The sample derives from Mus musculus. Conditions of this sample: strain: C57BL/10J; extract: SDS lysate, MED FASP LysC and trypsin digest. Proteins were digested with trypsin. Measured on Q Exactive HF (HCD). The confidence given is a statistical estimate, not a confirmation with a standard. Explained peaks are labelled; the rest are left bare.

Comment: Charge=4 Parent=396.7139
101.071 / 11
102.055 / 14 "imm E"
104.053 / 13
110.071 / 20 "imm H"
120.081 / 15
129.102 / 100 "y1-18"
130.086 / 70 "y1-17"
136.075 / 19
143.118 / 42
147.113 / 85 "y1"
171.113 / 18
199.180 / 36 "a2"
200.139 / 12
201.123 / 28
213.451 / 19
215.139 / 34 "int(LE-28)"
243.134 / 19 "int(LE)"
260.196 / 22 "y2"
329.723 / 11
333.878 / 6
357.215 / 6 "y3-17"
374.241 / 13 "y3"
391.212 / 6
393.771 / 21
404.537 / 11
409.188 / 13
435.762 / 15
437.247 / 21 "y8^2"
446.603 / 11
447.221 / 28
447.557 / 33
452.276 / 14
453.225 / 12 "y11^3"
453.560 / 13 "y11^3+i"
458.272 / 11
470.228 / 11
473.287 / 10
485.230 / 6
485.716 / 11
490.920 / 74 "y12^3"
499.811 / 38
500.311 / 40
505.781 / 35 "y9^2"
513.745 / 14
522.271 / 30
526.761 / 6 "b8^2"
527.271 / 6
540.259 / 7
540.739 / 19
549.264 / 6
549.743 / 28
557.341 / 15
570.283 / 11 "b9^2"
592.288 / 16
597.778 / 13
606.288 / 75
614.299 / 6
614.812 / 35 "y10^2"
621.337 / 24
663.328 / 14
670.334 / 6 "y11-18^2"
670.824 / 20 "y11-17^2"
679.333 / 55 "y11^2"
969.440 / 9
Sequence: LLEW[Dioxidation]HRANSANLK
Reliability: highly likely
Chemical formula: C69H110N22O21
Theoretical neutral mass: 1582.8216 Da
Error: +3.1 ppm
Matched intensity: 48%